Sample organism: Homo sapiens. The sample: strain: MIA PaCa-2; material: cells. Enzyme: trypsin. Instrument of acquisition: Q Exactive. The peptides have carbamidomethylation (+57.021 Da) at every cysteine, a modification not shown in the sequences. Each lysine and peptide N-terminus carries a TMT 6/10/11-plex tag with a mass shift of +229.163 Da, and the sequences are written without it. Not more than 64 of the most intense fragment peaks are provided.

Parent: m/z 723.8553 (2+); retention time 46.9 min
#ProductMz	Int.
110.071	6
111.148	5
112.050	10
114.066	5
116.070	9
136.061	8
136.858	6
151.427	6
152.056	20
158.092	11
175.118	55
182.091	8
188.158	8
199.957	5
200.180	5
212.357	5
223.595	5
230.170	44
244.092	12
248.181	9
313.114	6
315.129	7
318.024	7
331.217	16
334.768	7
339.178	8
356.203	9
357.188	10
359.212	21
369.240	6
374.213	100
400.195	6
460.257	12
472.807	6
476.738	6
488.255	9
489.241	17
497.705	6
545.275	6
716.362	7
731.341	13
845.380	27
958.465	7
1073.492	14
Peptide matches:
1. EEGGENLDQAR - 99%
Modified residues: only the fixed ones
Formula: C55[13C]4H96N17[15N]O24
Calculated monoisotopic mass: 1445.6949 Da
Error: +0.8 ppm
Share of listed intensity explained: 69%
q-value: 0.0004
From protein: Annexin A6 (ANXA6, P08133)
Observed mass: 1445.696 Da
Stretches of unproven order: G4-E5, Q9-A10
Interpreted peaks: y3 = 374.213, y1 = 175.118, tag ion = 230.170, b6 = 845.380, b1 = 359.212, y4 = 489.241, a1 = 331.217, b8 = 1073.492, b5 = 731.341, internal-EN = 244.092, a2 = 460.257, y1-NH3 = 158.092, y3-NH3 = 357.188, b2 = 488.255, y3-H2O = 356.203, b7 = 958.465, y6 = 716.362, internal-DQA = 315.129, b3 = 545.275